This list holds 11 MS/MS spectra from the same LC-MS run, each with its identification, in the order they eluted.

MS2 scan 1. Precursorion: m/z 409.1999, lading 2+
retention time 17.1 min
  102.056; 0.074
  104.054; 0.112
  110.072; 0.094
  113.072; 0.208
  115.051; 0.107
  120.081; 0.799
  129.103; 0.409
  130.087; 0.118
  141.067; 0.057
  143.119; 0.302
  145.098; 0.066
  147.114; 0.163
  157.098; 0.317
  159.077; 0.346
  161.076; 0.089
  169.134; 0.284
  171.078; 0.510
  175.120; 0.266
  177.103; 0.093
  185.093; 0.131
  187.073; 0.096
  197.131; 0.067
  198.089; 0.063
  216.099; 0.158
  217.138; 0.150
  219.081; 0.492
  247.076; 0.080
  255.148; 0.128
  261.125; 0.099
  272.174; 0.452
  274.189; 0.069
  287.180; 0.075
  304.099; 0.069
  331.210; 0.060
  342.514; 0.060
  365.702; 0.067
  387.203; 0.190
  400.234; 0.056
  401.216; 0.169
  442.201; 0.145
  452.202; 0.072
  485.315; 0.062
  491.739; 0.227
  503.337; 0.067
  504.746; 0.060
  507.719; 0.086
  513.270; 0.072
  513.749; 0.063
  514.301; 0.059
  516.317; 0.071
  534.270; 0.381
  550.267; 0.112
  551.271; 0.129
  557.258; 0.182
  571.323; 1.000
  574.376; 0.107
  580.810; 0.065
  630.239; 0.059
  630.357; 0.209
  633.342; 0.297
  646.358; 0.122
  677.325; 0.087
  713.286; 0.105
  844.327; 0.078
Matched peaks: 175.120 (y_1); 272.174 (y_2); 401.216 (y_3); 514.301 (y_4); 571.323 (y_5); 247.076 (b_2); 304.099 (b_3); 255.148 (y_2-NH3); 219.081 (a_2); 102.056 (imm E); 104.054 (imm M)
Candidates, best first:
1. DMGLEPR (confidence 0.98)
Matched intensity: 26%; Protein: Diaminopimelate decarboxylase (C3Y92_10165, A0A4P6HNF5)

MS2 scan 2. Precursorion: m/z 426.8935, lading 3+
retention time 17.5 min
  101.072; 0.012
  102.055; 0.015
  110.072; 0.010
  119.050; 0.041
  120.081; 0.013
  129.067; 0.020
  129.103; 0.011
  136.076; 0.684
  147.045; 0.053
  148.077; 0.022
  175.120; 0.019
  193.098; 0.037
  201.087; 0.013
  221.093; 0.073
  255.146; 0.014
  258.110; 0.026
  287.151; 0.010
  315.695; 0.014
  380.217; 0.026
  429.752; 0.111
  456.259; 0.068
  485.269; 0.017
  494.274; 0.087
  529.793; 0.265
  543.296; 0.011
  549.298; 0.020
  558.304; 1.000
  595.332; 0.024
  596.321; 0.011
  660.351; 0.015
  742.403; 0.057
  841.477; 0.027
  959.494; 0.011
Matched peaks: 175.120 (y_1); 456.259 (y_4); 380.217 (y_6²⁺); 429.752 (y_7²⁺); 494.274 (y_8²⁺); 529.793 (y_9²⁺); 558.304 (y_10²⁺); 221.093 (b_2); 255.146 (y_2-NH3); 595.332 (y_5-NH3); 742.403 (y_6-NH3); 841.477 (y_7-NH3); 485.269 (y_8-H2O²⁺); 549.298 (y_10-H2O²⁺); 193.098 (a_2); 101.072 (int(GA-CO)); 129.067 (int(GA)); 201.087 (int(AE)); 258.110 (int(GAE)); 102.055 (imm E); 120.081 (imm F); 136.076 (imm Y)
Candidates, best first:
1. YGAEVFRPSPR (confidence 0.99)
Matched intensity: 93%; Protein: NADH-quinone oxidoreductase subunit B (nuoB, A0A4P6HM08)

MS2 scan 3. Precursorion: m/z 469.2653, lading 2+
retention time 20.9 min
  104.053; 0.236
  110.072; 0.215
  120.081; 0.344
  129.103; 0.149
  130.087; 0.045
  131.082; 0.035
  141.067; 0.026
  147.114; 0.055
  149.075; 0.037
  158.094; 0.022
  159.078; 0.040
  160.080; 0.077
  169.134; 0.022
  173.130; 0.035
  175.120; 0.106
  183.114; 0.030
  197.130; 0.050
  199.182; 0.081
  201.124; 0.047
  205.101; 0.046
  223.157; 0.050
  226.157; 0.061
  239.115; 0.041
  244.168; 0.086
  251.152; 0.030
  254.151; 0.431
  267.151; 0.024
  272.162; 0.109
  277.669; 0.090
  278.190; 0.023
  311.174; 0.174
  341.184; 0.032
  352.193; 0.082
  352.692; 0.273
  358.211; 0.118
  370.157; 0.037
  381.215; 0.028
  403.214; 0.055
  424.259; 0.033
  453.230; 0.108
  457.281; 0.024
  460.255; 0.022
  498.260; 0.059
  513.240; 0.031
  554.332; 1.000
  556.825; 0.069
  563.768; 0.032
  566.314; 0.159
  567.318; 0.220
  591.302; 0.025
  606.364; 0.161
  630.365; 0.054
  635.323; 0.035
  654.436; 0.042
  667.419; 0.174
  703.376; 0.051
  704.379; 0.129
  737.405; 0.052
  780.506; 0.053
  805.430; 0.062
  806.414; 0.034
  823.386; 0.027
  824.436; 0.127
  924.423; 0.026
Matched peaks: 147.114 (y_1); 381.215 (y_3); 606.364 (y_5); 737.405 (y_6); 824.436 (y_7); 201.124 (b_2); 704.379 (b_6); 352.692 (b_6²⁺); 129.103 (y_1-H2O); 130.087 (y_1-NH3); 183.114 (b_2-H2O); 173.130 (a_2); 460.255 (precursor-H2O²⁺); 104.053 (imm M); 120.081 (imm F)
Candidates, best first:
1. ISMPKFSK (confidence 0.99)
Matched intensity: 28%; Protein: Dissimilatory-type sulfite reductase subunit beta (dsrB, A0A4P6HUH6)
Further peaks fit a co-eluting peptide: GTLIPVNPK (2+), giving 159.078 (b_2); 244.168 (y_2); 272.162 (b_3); 358.211 (y_3); 457.281 (y_4); 554.332 (y_5); 667.419 (y_6); 780.506 (y_7)

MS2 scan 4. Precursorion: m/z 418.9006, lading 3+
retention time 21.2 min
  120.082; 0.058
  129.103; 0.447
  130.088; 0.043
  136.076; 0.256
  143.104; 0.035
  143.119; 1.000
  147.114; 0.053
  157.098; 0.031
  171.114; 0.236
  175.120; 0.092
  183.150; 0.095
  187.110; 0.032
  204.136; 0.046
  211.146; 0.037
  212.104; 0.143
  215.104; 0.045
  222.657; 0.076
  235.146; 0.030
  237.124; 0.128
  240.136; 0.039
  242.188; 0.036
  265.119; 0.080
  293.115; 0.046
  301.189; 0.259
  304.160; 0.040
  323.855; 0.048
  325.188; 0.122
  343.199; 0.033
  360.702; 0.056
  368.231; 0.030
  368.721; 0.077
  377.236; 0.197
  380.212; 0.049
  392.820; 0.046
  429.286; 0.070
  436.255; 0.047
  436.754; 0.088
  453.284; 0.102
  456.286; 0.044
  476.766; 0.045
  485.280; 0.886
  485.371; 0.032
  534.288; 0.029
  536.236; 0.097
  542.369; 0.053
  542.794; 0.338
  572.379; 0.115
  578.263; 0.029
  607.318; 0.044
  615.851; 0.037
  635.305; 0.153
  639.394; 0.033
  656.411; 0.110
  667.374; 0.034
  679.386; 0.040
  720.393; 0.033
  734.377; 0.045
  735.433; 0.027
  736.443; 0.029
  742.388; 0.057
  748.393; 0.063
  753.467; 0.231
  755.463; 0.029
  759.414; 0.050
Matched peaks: 175.120 (y_1); 222.657 (y_3²⁺); 759.414 (y_6); 380.212 (y_6²⁺); 436.754 (y_7²⁺); 485.280 (y_8²⁺); 323.855 (y_8³⁺); 542.794 (y_9²⁺); 171.114 (b_2); 742.388 (y_6-NH3); 476.766 (y_8-NH3²⁺); 143.119 (a_2); 183.150 (int(PI-CO)); 187.110 (int(VD-CO)); 211.146 (int(PI)); 215.104 (int(VD))
Candidates, best first:
1. AVDPIAEDLRR (confidence 0.99)
Matched intensity: 45%; Protein: diguanylate cyclase (C3Y92_18660, A0A4P6HPD5)
Further peaks fit a co-eluting peptide: AVYEKDVLPNLKPGK (4+), giving 147.114 (y_1); 204.136 (y_2); 301.189 (y_3); 429.286 (y_4); 542.369 (y_5); 656.411 (y_6); 753.467 (y_7)

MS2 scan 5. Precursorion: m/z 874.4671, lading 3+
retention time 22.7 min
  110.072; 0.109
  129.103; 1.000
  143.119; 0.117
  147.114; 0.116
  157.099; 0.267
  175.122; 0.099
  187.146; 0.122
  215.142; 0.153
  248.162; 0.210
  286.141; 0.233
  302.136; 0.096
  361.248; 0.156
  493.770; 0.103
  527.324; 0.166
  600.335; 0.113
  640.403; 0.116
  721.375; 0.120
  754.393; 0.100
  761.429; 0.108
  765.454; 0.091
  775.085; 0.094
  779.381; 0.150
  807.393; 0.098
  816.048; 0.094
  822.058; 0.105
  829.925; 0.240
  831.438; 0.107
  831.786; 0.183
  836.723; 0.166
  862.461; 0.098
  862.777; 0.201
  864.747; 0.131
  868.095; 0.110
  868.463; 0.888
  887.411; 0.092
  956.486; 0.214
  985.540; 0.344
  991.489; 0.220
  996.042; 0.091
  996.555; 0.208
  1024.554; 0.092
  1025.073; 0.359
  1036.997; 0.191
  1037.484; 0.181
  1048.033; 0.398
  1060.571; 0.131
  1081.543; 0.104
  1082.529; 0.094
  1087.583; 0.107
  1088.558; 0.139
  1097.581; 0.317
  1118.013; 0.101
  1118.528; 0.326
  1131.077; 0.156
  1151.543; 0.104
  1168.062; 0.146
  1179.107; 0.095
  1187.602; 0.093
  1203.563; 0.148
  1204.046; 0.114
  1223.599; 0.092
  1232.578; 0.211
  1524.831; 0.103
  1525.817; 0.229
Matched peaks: 147.114 (y_1); 248.162 (y_2); 361.248 (y_3); 765.454 (y_7); 829.925 (y_15²⁺); 991.489 (y_18²⁺); 1048.033 (y_19²⁺); 1097.581 (y_20²⁺); 527.324 (b_5); 640.403 (b_6); 600.335 (b_11²⁺); 721.375 (b_13²⁺); 807.393 (b_15²⁺); 1081.543 (b_20²⁺); 1131.077 (b_21²⁺); 1187.602 (b_22²⁺); 129.103 (y_1-H2O); 862.461 (y_8-H2O); 1088.558 (y_20-H2O²⁺); 1036.997 (b_19-H2O²⁺); 1037.484 (b_19-NH3²⁺); 1179.107 (b_22-NH3²⁺); 868.463 (precursor-H2O³⁺); 110.072 (imm H)
Candidates, best first:
1. EGLKVIAHDHVNQGDKDFSAVLTK (confidence 0.99)
Matched intensity: 47%; Protein: Branched-chain amino acid ABC transporter substrate-binding protein (C3Y92_19645, A0A4P6HPU2)

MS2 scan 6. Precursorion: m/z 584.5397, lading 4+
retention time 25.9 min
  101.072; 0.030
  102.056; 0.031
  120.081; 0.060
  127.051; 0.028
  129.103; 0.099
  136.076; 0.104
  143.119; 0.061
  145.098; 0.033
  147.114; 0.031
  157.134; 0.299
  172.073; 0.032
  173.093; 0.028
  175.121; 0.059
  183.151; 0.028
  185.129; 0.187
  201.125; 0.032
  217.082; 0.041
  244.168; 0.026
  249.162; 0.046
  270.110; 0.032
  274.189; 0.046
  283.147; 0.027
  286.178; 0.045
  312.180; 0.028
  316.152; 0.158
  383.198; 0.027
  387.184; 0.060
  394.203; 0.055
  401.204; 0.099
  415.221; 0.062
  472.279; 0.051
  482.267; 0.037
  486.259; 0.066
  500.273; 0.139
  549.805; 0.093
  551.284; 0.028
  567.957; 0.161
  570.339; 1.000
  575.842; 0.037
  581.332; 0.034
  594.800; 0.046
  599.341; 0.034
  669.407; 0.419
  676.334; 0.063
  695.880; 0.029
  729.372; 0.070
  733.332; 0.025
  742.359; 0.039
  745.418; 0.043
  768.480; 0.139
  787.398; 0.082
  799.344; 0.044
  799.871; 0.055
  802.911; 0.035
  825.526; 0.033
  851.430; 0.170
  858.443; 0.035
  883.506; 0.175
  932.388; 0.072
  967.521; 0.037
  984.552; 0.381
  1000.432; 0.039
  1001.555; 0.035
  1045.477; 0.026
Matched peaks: 175.121 (y_1); 787.398 (y_6); 394.203 (y_6²⁺); 858.443 (y_7); 551.284 (y_9²⁺); 729.372 (y_12²⁺); 802.911 (y_13²⁺); 851.430 (y_14²⁺); 567.957 (y_14³⁺); 172.073 (b_2); 101.072 (imm Q); 102.056 (imm E); 120.081 (imm F); 136.076 (imm Y)
Candidates, best first:
1. GNGEYIPFDQIDKAPEEKER (confidence 0.90)
Matched intensity: 17%; Protein: Elongation factor Tu (tuf, A0A4P6HN18)
Further peaks fit a co-eluting peptide: AITDVVPGQIR (2+), giving 185.129 (b_2); 286.178 (b_3); 401.204 (b_4); 500.273 (b_5); 570.339 (y_5); 599.341 (b_6); 669.407 (y_6); 768.480 (y_7); 883.506 (y_8); 984.552 (y_9)

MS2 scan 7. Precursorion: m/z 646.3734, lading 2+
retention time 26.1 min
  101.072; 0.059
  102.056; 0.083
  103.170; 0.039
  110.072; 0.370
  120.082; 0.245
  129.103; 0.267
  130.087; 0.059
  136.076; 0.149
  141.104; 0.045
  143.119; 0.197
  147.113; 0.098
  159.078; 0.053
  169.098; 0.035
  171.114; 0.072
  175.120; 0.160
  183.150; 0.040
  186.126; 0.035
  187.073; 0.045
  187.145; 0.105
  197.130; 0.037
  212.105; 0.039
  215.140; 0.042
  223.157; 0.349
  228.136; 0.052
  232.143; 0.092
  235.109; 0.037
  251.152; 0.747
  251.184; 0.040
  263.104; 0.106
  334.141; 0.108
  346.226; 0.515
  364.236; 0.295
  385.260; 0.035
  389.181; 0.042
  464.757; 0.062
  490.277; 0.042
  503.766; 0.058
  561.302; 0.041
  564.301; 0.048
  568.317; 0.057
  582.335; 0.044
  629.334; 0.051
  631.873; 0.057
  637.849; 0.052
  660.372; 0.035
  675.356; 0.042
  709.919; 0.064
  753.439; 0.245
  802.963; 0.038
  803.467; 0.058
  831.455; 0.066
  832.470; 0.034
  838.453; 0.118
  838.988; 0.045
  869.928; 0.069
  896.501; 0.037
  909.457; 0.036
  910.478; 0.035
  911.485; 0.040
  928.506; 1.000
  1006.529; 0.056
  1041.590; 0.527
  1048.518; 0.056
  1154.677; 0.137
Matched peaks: 175.120 (y_1); 831.455 (y_8); 928.506 (y_9); 464.757 (y_9²⁺); 1041.590 (y_10); 1154.677 (y_11); 251.152 (b_2); 364.236 (b_3); 832.470 (b_9); 911.485 (y_9-NH3); 346.226 (b_3-H2O); 223.157 (a_2); 141.104 (int(PA-CO)); 159.078 (int(AS)); 169.098 (int(PA)); 110.072 (imm H)
Candidates, best first:
1. HLLPASGGVVWR (confidence 0.99)
Matched intensity: 56%; Protein: Peptidase M15C domain-containing protein (C3Y92_13760, A0A4P6HQ25)

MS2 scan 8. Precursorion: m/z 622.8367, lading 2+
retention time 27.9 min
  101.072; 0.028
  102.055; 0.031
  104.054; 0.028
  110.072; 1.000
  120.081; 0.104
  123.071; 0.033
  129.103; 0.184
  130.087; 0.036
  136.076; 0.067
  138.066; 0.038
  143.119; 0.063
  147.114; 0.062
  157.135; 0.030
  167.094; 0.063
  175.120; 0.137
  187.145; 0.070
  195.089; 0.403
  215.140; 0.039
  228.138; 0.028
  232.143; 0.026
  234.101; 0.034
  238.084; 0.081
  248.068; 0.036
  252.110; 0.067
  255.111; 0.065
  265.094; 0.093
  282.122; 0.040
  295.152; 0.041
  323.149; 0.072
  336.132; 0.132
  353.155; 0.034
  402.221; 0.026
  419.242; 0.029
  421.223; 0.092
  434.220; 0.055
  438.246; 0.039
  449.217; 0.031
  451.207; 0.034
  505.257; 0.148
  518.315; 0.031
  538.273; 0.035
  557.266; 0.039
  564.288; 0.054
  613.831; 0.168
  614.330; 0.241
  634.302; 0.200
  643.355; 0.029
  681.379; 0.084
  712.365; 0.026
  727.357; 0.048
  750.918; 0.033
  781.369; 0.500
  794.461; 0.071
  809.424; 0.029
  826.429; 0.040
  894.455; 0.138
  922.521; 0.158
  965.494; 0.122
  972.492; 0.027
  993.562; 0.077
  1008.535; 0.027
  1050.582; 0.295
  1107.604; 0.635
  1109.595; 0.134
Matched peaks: 175.120 (y_1); 419.242 (y_3); 518.315 (y_4); 681.379 (y_5); 794.461 (y_6); 922.521 (y_8); 993.562 (y_9); 1050.582 (y_10); 1107.604 (y_11); 195.089 (b_2); 252.110 (b_3); 323.149 (b_4); 451.207 (b_6); 564.288 (b_7); 727.357 (b_8); 826.429 (b_9); 402.221 (y_3-NH3); 234.101 (b_3-H2O); 167.094 (a_2); 295.152 (a_4); 613.831 (precursor-H2O²⁺); 104.054 (imm M); 110.072 (imm H); 136.076 (imm Y); 614.330 (precursor-H2O²⁺ 13C)
Candidates, best first:
1. HGGAGALYVLMR (confidence 0.99)
Matched intensity: 57%; Protein: DNA mismatch repair protein MutS (C3Y92_06815, A0A4P6HII4)

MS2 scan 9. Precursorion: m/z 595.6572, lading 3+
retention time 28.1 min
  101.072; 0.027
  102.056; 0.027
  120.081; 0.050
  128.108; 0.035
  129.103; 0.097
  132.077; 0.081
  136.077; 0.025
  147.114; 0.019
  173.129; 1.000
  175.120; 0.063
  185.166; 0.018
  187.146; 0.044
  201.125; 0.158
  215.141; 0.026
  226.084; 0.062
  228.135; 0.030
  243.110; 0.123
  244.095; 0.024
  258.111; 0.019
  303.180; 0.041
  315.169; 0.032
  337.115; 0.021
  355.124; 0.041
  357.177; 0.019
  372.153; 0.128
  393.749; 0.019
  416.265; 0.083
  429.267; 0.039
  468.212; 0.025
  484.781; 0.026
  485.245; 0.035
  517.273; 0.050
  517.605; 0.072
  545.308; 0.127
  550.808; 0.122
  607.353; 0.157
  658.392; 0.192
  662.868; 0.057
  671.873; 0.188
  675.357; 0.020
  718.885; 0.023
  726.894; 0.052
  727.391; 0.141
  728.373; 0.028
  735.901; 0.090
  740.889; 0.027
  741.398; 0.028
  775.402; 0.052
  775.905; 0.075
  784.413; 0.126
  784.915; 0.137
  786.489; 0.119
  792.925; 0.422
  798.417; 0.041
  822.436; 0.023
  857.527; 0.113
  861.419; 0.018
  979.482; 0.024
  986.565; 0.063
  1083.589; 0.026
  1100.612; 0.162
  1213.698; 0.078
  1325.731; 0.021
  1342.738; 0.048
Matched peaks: 175.120 (y_1); 303.180 (y_2); 416.265 (y_3); 545.308 (y_4); 658.392 (y_5); 786.489 (y_6); 393.749 (y_6²⁺); 857.527 (y_7); 429.267 (y_7²⁺); 986.565 (y_8); 1100.612 (y_9); 550.808 (y_9²⁺); 1213.698 (y_10); 607.353 (y_10²⁺); 1342.738 (y_11); 671.873 (y_11²⁺); 735.901 (y_12²⁺); 792.925 (y_13²⁺); 201.125 (b_2); 315.169 (b_3); 484.781 (y_8-H2O²⁺); 1083.589 (y_9-NH3); 662.868 (y_11-H2O²⁺); 726.894 (y_12-H2O²⁺); 727.391 (y_12-NH3²⁺); 784.413 (y_13-NH3²⁺); 173.129 (a_2); 226.084 (int(NE-H2O)); 228.135 (int(IN)); 243.110 (int(NQ)); 244.095 (int(NE)); 258.111 (int(QE)); 357.177 (int(EIN)); 372.153 (int(NQE)); 101.072 (imm Q); 102.056 (imm E); 784.915 (y_13-NH3²⁺ 13C)
Candidates, best first:
1. SINQEINEAKLEIQR (confidence 0.99)
Matched intensity: 81%; Protein: Phosphatase (C3Y92_15255, A0A4P6HMS8)

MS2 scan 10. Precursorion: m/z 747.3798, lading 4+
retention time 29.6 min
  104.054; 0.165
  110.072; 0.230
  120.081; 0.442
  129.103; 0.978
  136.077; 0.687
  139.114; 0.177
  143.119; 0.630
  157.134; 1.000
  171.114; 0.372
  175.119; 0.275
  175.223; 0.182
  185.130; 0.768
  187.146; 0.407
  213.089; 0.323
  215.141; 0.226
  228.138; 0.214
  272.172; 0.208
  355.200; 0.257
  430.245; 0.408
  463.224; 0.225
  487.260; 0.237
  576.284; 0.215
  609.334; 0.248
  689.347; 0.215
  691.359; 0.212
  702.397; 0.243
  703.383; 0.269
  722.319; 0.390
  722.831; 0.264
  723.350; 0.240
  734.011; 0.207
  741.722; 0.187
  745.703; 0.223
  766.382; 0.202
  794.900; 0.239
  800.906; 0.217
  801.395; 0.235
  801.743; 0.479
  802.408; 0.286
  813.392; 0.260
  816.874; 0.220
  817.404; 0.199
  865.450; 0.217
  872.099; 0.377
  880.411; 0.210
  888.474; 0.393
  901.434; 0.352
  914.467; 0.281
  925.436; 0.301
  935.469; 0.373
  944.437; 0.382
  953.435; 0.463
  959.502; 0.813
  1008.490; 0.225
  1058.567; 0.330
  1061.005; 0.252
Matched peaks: 430.245 (y_3); 702.397 (y_6); 888.474 (y_8); 959.502 (y_9); 1058.567 (y_10); 800.906 (y_15²⁺); 914.467 (y_18²⁺); 801.395 (y_23³⁺); 872.099 (y_25³⁺); 185.130 (b_2); 129.103 (y_1-H2O); 355.200 (b_4-H2O); 157.134 (a_2); 136.077 (imm Y)
Candidates, best first:
1. ALTSPDPDKAYGGIAENDLVAADGSKPWK (confidence 0.90)
Matched intensity: 38%; Protein: Phage major capsid protein (C3Y92_18285, A0A4P6I4Y4)

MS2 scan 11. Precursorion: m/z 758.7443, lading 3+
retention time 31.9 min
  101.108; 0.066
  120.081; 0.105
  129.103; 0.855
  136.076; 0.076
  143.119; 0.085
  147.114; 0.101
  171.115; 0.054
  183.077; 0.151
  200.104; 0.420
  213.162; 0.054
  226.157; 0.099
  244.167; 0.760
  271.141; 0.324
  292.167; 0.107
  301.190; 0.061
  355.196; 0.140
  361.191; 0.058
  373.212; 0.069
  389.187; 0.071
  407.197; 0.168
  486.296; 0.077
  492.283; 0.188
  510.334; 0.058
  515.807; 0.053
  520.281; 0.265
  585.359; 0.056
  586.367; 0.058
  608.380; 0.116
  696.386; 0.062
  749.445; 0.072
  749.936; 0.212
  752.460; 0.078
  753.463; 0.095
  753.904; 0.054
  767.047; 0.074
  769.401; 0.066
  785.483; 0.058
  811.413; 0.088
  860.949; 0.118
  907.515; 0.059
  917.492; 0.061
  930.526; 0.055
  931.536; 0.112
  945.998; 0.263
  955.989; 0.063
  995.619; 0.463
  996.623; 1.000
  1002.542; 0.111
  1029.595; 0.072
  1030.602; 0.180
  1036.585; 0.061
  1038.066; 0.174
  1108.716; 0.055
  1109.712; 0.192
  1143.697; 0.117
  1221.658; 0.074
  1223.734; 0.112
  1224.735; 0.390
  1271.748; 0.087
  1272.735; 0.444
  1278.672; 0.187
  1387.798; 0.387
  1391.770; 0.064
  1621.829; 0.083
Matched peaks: 147.114 (y_1); 608.380 (y_5); 907.515 (y_8); 1036.585 (y_9); 1221.658 (y_11); 1278.672 (y_12); 1391.770 (y_13); 696.386 (y_13²⁺); 753.904 (y_14²⁺); 1621.829 (y_15); 811.413 (y_15²⁺); 860.949 (y_16²⁺); 917.492 (y_17²⁺); 945.998 (y_18²⁺); 1002.542 (y_19²⁺); 1038.066 (y_20²⁺); 200.104 (b_2); 271.141 (b_3); 129.103 (y_1-H2O); 183.077 (b_2-NH3); 101.108 (imm K); 136.076 (imm Y)
Candidates, best first:
1. AQAIGLVDDLGGQEEAVGYLKK (confidence 0.99)
Matched intensity: 34%; Protein: Signal peptide peptidase SppA (sppA, A0A4P6HI07)
Further peaks fit a co-eluting peptide: KYDLPLTVVIEPK (2+), giving 244.167 (y_2); 292.167 (b_2); 373.212 (y_3); 407.197 (b_3); 486.296 (y_4); 520.281 (b_4); 785.483 (y_7); 995.619 (y_9); 1223.734 (y_11)

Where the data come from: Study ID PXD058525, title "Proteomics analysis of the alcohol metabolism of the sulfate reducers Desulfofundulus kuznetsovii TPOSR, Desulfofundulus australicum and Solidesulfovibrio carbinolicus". Mid-exponential cells pelleted, sonicated, reduced (DTT), urea-denatured, acrylamide-alkylated, protein aggregation capture on magnetic beads, on-bead trypsin digestion, C8 cleanup; label-free nLC-MS/MS on Orbitrap Exploris 480. Experimental condition: material: cells; genotype: wild type; treatment: electron donor: methanol; dose: 20 mM; medium: sulfate basal medium with cobalt and vitamin B12; time: mid-exponential phase. The enzyme used for digestion was trypsin. Note that the data were acquired on Orbitrap Exploris 480 with HCD fragmentation.